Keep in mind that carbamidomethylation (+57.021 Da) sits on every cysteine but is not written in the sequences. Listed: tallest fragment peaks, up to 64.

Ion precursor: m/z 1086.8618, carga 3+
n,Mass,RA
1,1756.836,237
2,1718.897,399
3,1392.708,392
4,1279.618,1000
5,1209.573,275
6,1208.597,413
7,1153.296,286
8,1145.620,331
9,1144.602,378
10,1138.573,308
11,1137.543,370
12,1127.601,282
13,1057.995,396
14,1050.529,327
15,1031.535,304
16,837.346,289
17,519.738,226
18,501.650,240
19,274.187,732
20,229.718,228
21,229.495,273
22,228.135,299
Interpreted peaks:
mz,ion
274.187,y2
1050.529,y9
1137.543,y10
1208.597,y11
1279.618,y12
1392.708,y13
1057.995,y19^2+
1031.535,b9
1144.602,b10
228.135,internal LN
Peptide call: DKNDILNFAIPM(ox)GCNFIAASFIQSADDVR
Confidence: high, 90%
Competing matches: none
Mods: oxidation on M12
Elemental formula: C142H220N38O46S2
Mass error: +4.6 ppm
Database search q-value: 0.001
Precursor neutral mass: 3257.564 Da
Residues the ladder does not order: D1-A9, P11-F16, F21-D27, V28-R29

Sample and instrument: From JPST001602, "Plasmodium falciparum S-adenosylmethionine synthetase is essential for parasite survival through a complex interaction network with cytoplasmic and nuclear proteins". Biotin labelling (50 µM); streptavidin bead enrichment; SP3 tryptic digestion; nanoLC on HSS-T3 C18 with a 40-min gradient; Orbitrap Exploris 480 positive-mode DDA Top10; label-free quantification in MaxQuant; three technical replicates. The sample: organism: Plasmodium falciparum; strain: NF54; extract: streptavidin pull-down of biotinylated proteins; method: nanoLC-MS/MS Orbitrap Exploris 480 DDA positive mode. Proteins were cut into peptides with trypsin. MS/MS fragmentation: HCD.